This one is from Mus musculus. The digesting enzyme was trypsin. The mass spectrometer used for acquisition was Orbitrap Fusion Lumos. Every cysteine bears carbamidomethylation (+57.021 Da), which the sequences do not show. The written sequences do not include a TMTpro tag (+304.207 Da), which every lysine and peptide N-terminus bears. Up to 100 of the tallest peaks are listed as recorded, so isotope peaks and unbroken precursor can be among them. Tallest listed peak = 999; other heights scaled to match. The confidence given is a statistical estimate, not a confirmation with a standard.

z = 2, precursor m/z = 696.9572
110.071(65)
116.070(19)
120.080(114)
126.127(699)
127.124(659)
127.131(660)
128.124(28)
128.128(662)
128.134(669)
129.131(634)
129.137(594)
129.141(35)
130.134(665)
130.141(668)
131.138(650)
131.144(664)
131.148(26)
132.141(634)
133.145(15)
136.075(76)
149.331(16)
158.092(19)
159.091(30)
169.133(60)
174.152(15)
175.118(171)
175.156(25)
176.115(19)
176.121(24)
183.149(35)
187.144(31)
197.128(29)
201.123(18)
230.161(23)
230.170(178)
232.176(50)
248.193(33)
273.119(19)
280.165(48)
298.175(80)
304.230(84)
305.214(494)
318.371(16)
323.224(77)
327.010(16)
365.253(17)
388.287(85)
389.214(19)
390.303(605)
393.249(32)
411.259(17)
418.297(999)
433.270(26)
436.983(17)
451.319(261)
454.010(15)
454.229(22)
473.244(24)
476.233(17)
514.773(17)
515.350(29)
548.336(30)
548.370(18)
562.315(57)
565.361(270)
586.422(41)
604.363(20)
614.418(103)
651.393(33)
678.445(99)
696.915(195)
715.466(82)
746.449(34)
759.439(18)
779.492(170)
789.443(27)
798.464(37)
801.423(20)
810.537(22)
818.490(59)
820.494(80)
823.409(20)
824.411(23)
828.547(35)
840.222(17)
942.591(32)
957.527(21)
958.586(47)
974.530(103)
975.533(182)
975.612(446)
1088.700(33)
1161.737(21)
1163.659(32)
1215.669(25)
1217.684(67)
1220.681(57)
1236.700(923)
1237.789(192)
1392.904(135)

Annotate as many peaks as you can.
451.319 y1+ | 565.361 y2+ | 678.445 y3+ | 779.492 y4+ | 975.612 y6+ | 418.297 b1+ | 515.350 b2+ | 614.418 b3+ | 715.466 b4+ | 828.547 b5+ | 942.591 b6+ | 548.336 y2-NH3+ | 958.586 y6-NH3+ | 810.537 b5-H2O+ | 390.303 a1+ | 586.422 a3+ | 1392.904 precursor+ | 169.133 int(PV-CO) | 197.128 int(PV) | 201.123 int(VT) | 280.165 int(PVT-H2O) | 298.175 int(PVT) | 411.259 int(PVTI) | 305.214 tag ion | 126.127 reporter | 127.124 reporter | 127.131 reporter | 128.124 reporter | 128.128 reporter | 128.134 reporter | 129.131 reporter | 129.137 reporter | 129.141 reporter | 130.134 reporter | 130.141 reporter | 131.138 reporter | 131.144 reporter | 131.148 reporter | 132.141 reporter | 133.145 reporter

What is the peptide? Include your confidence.
- LPVTINK | 99%

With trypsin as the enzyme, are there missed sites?
Missed sites: 0.

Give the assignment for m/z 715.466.
The peak at m/z 715.466 is assigned to b4+, which represents the first 4 residues (LPVT), charge 1+.

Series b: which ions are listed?
b1, b2, b3, b4, b5 and b6.

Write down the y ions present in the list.
y1, y2, y3, y4 and y6.